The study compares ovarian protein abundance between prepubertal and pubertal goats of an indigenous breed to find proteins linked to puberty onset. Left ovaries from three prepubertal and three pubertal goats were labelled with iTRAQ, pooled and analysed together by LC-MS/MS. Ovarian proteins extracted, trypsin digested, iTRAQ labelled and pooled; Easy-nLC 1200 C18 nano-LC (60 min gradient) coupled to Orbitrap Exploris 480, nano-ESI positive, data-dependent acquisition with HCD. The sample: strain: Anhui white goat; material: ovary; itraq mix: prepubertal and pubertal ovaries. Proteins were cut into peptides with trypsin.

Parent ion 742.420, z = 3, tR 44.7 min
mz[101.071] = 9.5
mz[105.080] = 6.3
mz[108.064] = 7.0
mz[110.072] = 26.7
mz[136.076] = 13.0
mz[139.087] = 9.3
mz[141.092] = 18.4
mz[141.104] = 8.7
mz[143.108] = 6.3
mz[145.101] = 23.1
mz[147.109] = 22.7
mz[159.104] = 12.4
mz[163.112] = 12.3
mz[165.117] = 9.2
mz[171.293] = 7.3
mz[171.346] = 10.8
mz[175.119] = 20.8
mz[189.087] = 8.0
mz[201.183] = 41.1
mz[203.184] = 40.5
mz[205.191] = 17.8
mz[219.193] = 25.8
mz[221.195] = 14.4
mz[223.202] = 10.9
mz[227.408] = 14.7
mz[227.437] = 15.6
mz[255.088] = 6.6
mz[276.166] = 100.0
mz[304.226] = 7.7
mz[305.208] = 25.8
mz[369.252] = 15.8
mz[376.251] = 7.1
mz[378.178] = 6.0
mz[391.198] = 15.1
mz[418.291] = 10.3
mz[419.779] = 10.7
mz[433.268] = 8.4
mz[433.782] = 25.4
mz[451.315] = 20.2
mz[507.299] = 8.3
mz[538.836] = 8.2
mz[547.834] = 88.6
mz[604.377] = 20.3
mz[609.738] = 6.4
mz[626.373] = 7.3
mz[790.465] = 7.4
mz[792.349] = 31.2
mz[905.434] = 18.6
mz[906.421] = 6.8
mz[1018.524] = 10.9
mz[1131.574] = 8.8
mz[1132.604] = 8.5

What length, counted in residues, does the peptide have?
Peptide length = 14 residues.

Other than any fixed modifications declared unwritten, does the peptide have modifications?
The answer is yes: an iTRAQ 8-plex tag on the N-terminus and an iTRAQ 8-plex tag on K1.

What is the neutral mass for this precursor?
The value is 2224.238 Da, the product of (m/z − 1.00728) and 3.

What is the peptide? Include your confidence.
* (+304.21)-K(+304.21)EIDLLLGQTDDTR	99%

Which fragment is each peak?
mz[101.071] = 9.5 imm(Q)
mz[105.080] = 6.3 ?
mz[108.064] = 7.0 ?
mz[110.072] = 26.7 ?
mz[136.076] = 13.0 ?
mz[139.087] = 9.3 ?
mz[141.092] = 18.4 ?
mz[141.104] = 8.7 ?
mz[143.108] = 6.3 ?
mz[145.101] = 23.1 ?
mz[147.109] = 22.7 ?
mz[159.104] = 12.4 ?
mz[163.112] = 12.3 ?
mz[165.117] = 9.2 ?
mz[171.293] = 7.3 ?
mz[171.346] = 10.8 ?
mz[175.119] = 20.8 y1
mz[189.087] = 8.0 ?
mz[201.183] = 41.1 ?
mz[203.184] = 40.5 ?
mz[205.191] = 17.8 ?
mz[219.193] = 25.8 ?
mz[221.195] = 14.4 ?
mz[223.202] = 10.9 ?
mz[227.408] = 14.7 ?
mz[227.437] = 15.6 ?
mz[255.088] = 6.6 ?
mz[276.166] = 100.0 y2
mz[304.226] = 7.7 ?
mz[305.208] = 25.8 ?
mz[369.252] = 15.8 ?
mz[376.251] = 7.1 ?
mz[378.178] = 6.0 ?
mz[391.198] = 15.1 y3
mz[418.291] = 10.3 ?
mz[419.779] = 10.7 ?
mz[433.268] = 8.4 ?
mz[433.782] = 25.4 b2^2
mz[451.315] = 20.2 ?
mz[507.299] = 8.3 ?
mz[538.836] = 8.2 b4-18^2
mz[547.834] = 88.6 b4^2
mz[604.377] = 20.3 b5^2
mz[609.738] = 6.4 ?
mz[626.373] = 7.3 ?
mz[790.465] = 7.4 ?
mz[792.349] = 31.2 y7
mz[905.434] = 18.6 y8
mz[906.421] = 6.8 ?
mz[1018.524] = 10.9 y9
mz[1131.574] = 8.8 ?
mz[1132.604] = 8.5 ?

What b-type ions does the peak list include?
b2, b4 and b5.

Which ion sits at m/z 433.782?
m/z 433.782 is assigned as b2^2, that is, the first 2 residues (KE), charge 2+.